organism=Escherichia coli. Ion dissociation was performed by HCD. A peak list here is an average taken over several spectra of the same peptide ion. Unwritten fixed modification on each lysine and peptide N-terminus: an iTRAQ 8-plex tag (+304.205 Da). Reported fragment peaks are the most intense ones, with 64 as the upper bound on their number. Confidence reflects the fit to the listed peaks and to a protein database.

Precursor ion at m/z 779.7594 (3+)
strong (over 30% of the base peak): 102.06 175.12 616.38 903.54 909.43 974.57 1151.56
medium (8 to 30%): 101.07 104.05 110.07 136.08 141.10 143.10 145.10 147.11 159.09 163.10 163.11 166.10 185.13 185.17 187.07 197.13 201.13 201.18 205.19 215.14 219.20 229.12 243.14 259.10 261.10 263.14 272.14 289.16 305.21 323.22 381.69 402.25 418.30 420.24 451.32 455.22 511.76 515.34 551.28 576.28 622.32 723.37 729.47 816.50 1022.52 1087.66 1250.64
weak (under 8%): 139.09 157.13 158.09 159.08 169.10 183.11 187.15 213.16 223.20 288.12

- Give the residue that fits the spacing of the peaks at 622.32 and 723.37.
  Here the gap is 101.05, a match for threonine (T) with its residue mass of 101.05.

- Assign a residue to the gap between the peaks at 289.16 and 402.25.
  A difference of 113.09 is observed; it matches leucine or isoleucine (L/I), residue mass 113.08.

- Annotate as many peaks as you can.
  175.12	y1 +R
289.16	y2 +N
402.25	y3 +I
515.34	y4 +I
616.38	y5 +T
729.47	y6 +L
816.50	y7 +S
903.54	y8 +S
974.57	y9 +A
1087.66	y10 +L
420.24	b1 +D
551.28	b2 +M
622.32	b3 +A
723.37	b4 +T
909.43	b6 +GE
1022.52	b7 +I
1151.56	b8 +E
1250.64	b9 +V
158.09	y1-17
272.14	y2-17
157.13	int. LA-28
159.08	int. TG
183.11	int. SL-18
185.13	int. LA
185.17	int. VL-28
187.07	int. GE
187.15	int. LT-28
197.13	int. LT-18
201.13	int. SL
213.16	int. VL
215.14	int. LT
229.12	int. EV
243.14	int. EI
288.12	int. TGE
102.06	imm(E)
104.05	imm(M)
305.21	tag ion

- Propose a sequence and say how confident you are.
  DMATGEIEVLASSLTIINR
Confidence: secure, 99%

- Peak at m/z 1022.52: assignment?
  m/z 1022.52 corresponds to b7, i.e. the first 7 residues (DMATGEI), charge 1+.

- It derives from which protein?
  Aspartate--tRNA ligase (aspS, P21889), residues 86 to 104.

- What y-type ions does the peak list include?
  y1, y2, y3, y4, y5, y6, y7, y8, y9 and y10.

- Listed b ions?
  b1, b2, b3, b4, b6, b7, b8 and b9.